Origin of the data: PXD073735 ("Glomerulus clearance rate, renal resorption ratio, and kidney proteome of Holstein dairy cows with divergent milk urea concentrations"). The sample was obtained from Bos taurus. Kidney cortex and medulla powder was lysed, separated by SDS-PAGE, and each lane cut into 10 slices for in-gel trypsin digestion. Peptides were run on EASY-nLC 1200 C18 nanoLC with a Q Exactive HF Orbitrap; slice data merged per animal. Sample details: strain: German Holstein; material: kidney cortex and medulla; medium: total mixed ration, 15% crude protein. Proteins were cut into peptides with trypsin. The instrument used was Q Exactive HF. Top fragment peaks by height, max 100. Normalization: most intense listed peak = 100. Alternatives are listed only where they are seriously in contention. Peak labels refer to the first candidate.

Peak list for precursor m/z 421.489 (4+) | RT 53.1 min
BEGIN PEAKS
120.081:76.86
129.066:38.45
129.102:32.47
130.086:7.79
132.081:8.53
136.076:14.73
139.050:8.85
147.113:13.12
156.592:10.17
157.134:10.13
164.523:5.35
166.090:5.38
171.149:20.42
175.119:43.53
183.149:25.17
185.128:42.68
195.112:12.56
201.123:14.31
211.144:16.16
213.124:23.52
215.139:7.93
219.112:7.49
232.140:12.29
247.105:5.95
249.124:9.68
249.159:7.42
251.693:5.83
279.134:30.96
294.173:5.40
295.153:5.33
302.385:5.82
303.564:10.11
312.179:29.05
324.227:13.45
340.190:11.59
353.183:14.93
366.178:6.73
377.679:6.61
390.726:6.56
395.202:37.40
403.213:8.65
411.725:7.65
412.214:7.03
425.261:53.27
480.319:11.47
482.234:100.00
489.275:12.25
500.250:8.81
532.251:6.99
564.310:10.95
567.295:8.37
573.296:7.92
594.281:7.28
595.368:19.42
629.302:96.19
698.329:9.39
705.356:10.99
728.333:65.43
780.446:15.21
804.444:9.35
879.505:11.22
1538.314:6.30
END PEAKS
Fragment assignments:
175.119 → y1 +R
312.179 → y2 +H
156.592 → y2++
425.261 → y3 +L
595.368 → y5 +GL
780.446 → y7 +GQ
390.726 → y7++
879.505 → y8 +V
211.144 → b2 +PL
340.190 → b3 +E
705.356 → b6 +VEH
353.183 → b6++
573.296 → b11++
295.153 → y2-NH3
183.149 → a2
366.178 → internal VEH
Proposed sequence: PLEVEHVVGQGLLHR
Chance of being right: 99%
Modified residues: none | Elemental formula: C75H123N23O21 | Theoretical neutral mass: 1681.9264 Da | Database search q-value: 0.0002 | Organism: Bos taurus | Measured neutral mass: 1681.927 Da | Residues whose order the peaks leave open: P1-L2, V4-H6, G9-Q10